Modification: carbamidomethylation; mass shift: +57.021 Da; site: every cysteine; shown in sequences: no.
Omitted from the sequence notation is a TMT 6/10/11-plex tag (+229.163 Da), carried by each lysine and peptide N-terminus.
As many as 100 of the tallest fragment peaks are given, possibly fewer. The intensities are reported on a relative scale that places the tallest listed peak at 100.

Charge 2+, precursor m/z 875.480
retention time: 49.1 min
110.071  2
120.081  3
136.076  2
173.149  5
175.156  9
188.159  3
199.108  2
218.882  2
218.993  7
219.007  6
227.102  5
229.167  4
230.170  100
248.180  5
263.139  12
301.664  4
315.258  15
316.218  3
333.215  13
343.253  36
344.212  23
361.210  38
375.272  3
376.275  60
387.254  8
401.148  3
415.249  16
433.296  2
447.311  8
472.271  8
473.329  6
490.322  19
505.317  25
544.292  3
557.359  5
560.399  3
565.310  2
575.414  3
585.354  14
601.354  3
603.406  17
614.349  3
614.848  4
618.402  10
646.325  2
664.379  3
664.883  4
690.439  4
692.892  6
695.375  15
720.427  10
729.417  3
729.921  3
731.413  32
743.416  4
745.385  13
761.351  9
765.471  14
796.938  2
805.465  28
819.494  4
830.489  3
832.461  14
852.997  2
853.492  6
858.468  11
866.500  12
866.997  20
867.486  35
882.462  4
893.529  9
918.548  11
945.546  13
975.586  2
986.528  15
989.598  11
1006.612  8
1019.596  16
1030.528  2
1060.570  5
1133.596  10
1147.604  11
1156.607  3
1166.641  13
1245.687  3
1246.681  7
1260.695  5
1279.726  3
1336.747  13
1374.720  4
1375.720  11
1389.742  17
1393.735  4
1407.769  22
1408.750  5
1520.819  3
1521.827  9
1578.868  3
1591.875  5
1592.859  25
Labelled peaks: [(376.275, "y1 +K"), (447.311, "y2 +A"), (560.399, "y3 +I"), (720.427, "y4 +C"), (819.494, "y5 +V"), (989.598, "y7 +GL"), (1389.742, "y11"), (695.375, "y11++"), (361.210, "b1 +M"), (646.325, "b4 +PGM"), (761.351, "b5 +D"), (1030.528, "b8 +GLV"), (333.215, "a1"), (230.170, "intact tag")]
Interpretation: MPGMDGLVCIAK
Certainty: 0.99
Modified residues: only the fixed ones; Calculated mass: 1748.9393 Da; Backbone bonds with an ion: 8 of 11; Observed mass: 1748.945 Da
Apparently also in the isolation window: NAGLCLQFLEK, charge 2, m/z 876.00; its peaks: b2 415.249, b3 472.271, y2 505.317, b4 585.354, y3 618.402, b5 745.385, y4 765.471, b6 858.468, y5 893.529, b7 986.528, y6 1006.612, b8 1133.596, y7 1166.641, b9 1246.681, y8 1279.726, y9 1336.747, b10 1375.720

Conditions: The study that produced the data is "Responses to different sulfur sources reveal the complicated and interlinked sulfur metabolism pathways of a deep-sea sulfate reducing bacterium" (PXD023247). Organism: Oceanidesulfovibrio marinus. Recorded for this sample: run type: fraction series; strain: CS1; material: cells. The digest was prepared with trypsin. Mass spectrometer Q Exactive Plus, fragmentation HCD.